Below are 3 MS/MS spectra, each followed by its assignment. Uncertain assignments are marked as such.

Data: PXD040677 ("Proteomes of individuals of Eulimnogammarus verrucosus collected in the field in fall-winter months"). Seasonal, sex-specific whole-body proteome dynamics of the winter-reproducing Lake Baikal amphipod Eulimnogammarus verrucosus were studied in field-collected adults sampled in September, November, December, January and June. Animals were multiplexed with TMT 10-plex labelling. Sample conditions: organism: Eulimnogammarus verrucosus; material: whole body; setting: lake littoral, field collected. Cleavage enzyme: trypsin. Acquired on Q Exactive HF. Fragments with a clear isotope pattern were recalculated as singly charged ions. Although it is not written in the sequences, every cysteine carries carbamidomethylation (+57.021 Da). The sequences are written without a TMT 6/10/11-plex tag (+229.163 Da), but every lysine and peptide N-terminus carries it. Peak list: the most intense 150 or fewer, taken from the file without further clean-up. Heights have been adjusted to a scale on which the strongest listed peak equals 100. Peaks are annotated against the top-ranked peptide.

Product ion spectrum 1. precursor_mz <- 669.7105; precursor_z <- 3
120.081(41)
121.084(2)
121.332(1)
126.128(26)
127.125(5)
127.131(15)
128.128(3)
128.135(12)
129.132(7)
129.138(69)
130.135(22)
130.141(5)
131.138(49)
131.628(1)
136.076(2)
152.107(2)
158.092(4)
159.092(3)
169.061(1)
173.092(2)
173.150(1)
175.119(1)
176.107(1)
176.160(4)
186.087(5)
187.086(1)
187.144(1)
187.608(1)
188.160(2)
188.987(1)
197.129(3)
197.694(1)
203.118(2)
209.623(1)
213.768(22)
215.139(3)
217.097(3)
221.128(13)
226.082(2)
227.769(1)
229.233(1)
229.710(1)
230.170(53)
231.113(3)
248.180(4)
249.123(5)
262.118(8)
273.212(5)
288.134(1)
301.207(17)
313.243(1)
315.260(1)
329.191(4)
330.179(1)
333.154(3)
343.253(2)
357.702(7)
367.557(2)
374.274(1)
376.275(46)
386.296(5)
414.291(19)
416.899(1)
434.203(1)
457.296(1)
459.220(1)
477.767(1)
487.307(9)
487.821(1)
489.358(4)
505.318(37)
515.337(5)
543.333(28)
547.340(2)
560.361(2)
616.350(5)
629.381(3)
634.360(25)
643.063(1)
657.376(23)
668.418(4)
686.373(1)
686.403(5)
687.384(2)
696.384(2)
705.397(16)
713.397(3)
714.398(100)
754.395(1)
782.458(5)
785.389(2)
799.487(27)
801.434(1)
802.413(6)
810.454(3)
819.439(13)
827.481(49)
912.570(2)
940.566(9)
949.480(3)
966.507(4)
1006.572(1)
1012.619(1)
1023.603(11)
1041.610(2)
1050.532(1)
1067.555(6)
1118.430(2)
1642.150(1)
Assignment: unassigned
Precursor neutral mass: 2006.110 Da

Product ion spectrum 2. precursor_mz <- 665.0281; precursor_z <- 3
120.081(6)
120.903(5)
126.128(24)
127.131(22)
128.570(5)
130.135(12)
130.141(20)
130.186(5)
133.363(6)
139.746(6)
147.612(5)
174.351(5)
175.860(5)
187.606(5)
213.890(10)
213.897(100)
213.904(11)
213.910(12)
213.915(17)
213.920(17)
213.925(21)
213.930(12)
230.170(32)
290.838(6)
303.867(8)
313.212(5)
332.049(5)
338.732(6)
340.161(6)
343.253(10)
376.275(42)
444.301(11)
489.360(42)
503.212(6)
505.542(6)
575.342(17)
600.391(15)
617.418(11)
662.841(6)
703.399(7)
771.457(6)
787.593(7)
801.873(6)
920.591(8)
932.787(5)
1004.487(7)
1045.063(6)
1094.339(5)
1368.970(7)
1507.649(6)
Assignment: unidentified
Precursor neutral mass: 1992.062 Da

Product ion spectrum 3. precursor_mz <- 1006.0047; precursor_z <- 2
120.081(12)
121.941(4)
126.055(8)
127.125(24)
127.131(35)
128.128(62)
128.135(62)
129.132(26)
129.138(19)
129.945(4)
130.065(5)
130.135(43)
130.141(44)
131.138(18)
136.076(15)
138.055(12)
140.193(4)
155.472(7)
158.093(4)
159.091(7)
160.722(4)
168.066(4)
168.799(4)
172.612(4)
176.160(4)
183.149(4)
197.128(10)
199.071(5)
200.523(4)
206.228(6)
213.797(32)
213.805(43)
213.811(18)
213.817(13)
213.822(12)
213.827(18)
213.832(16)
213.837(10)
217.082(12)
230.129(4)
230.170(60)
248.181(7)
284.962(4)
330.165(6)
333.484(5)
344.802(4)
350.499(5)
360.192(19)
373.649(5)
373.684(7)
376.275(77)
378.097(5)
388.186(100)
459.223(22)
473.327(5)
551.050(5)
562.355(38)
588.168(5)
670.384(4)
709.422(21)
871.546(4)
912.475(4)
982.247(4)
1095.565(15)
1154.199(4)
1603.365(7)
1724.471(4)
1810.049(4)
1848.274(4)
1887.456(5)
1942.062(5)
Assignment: no confident match
Precursor neutral mass: 2009.995 Da